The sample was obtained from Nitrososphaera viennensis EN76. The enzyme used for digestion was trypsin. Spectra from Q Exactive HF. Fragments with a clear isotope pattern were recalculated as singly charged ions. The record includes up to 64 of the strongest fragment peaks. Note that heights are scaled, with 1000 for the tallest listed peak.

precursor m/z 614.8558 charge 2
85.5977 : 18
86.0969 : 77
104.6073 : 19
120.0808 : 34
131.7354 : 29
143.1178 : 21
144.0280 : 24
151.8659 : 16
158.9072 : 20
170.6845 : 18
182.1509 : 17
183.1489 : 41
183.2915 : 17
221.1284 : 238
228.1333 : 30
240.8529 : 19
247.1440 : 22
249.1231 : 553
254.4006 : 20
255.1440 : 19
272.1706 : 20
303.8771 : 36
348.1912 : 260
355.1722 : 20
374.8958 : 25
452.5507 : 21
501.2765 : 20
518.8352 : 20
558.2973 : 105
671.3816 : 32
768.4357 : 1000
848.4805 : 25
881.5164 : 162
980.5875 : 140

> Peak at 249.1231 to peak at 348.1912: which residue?
A residue mass of 99.0684, that of valine (V), matches the observed gap of 99.0681.

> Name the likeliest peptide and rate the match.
{"TFVLPIGASAPR": "99%"}

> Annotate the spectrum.
- Imm-L/I, 86.0969
- Imm-F, 120.0808
- a2, 221.1284
- internal-FV, 247.1440
- b2, 249.1231
- y2-NH3, 255.1440
- y2, 272.1706
- b3, 348.1912
- y5, 501.2765
- y6, 558.2973
- y7, 671.3816
- y8, 768.4357
- y9, 881.5164
- y10, 980.5875

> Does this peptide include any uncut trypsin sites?
None present.

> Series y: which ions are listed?
y2, y5, y6, y7, y8, y9 and y10.